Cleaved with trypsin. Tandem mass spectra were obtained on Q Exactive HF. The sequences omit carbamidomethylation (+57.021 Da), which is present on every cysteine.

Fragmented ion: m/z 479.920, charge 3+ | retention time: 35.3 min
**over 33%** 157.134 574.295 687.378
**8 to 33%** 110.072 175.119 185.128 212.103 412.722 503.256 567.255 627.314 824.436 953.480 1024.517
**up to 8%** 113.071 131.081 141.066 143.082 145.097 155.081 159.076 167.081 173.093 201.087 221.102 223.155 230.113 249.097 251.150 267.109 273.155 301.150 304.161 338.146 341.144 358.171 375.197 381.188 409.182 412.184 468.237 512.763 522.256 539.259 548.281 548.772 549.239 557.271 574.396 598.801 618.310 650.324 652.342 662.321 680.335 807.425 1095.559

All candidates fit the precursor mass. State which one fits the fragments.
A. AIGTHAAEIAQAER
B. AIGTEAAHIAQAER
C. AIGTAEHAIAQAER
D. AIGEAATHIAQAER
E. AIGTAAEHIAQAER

The answer is E.

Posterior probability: 0.99
Fragment assignments:
ion	m/z
Imm-H	110.07
internal GT-CO	131.08
internal GT-H2O	141.07
internal AA	143.08
internal TA-CO	145.10
internal TA-H2O	155.08
a2	157.13
internal GT	159.08
internal TA	173.09
y1	175.12
b2	185.13
internal AE	201.09
internal GTA-H2O	212.10
internal HI-CO	223.16
internal GTA	230.11
internal EH-H2O	249.10
internal HI	251.15
internal EH	267.11
internal GTAA	301.15
y2	304.16
internal AEH	338.15
y3-NH3	358.17
y3	375.20
internal AAEH	409.18
y7++	412.72
y8-H2O++	468.24
y4	503.26
y9++	512.76
y10++	548.28
y5-NH3	557.27
y5	574.30
y11++	598.80
y12-H2O++	618.31
y12++	627.31
y6	687.38
y7	824.44
y8	953.48
y9	1024.52
y10	1095.56